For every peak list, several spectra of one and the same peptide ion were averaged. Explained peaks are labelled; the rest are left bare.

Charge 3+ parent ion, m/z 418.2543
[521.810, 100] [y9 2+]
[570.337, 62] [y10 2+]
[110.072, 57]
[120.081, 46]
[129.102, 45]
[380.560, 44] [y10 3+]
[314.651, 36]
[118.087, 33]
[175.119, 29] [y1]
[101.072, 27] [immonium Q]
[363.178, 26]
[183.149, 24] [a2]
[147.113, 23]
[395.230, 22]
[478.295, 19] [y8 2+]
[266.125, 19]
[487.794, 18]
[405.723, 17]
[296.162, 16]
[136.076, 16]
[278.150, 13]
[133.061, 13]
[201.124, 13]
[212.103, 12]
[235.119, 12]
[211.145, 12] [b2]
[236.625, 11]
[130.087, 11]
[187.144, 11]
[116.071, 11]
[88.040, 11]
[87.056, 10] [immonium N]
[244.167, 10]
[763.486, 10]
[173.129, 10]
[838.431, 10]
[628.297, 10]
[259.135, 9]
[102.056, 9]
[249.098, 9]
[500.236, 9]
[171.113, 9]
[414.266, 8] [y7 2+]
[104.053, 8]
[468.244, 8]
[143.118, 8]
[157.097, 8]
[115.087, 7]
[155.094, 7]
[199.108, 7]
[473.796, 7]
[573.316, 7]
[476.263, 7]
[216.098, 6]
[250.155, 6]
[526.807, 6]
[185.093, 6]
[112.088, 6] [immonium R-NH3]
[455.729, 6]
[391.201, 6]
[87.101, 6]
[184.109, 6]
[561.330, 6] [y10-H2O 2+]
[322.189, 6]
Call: LPSQNIAVVRR
Reliability: high
Elemental formula: C54H97N19O15
Explained intensity: 33%
Backbone bonds with an ion: 5 of 10
Protein match: Phosphate-binding protein PstS (pstS, P0AG82)
Stretches of unproven order: N5-R10

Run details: The sample originates from Escherichia coli. The fragmentation method was HCD.